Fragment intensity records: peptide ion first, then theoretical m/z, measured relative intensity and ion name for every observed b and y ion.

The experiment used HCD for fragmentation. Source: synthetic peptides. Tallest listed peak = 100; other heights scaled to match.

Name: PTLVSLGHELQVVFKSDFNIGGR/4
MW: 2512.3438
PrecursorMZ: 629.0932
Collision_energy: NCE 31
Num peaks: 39
175.119 7 y1
199.108 55 b2
289.162 25 y3
312.192 27 b3
402.246 11 y4
403.232 28 b8(2+)
411.260 11 b4
467.753 43 b9(2+)
497.259 21 y9(2+)
516.289 24 y5
524.295 13 b10(2+)
570.793 26 y10(2+)
588.325 41 b11(2+)
615.992 17 y16(3+)
620.328 26 y11(2+)
634.999 21 y17(3+)
637.859 24 b12(2+)
663.357 25 y6
668.398 8 b7
669.862 33 y12(2+)
672.694 13 y18(3+)
701.704 83 y19(3+)
733.891 26 y13(2+)
734.727 53 y20(3+)
772.422 100 y21(3+)
778.384 15 y7
790.433 41 y14(2+)
806.104 79 y22(3+)
854.954 31 y15(2+)
865.416 68 y8
923.484 12 y16(2+)
951.995 33 y17(2+)
993.511 20 y9
1047.583 10 b10
1052.053 18 y19(2+)
1101.587 13 y20(2+)
1140.580 20 y10
1175.642 9 b11
1239.648 7 y11

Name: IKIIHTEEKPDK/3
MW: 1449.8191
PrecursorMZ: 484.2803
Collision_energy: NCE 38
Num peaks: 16
147.113 37 y1
242.186 20 b2
262.140 19 y2
355.270 19 b3
359.193 99 y3
487.287 17 y4
492.243 100 y8(2+)
548.785 27 y9(2+)
605.327 27 y10(2+)
616.330 24 y5
669.375 36 y11(2+)
745.373 23 y6
846.420 65 y7
983.479 42 y8
1096.563 15 y9
1209.647 4 y10

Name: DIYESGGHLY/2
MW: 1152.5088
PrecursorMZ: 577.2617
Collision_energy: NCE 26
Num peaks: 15
182.081 18 y1
229.118 36 b2
295.165 8 y2
381.674 1 y7(2+)
392.182 12 b3
432.224 3 y3
463.206 24 y8(2+)
489.246 3 y4
519.748 1 y9(2+)
521.224 6 b4
546.267 14 y5
608.256 2 b5
633.299 63 y6
762.342 46 y7
925.405 100 y8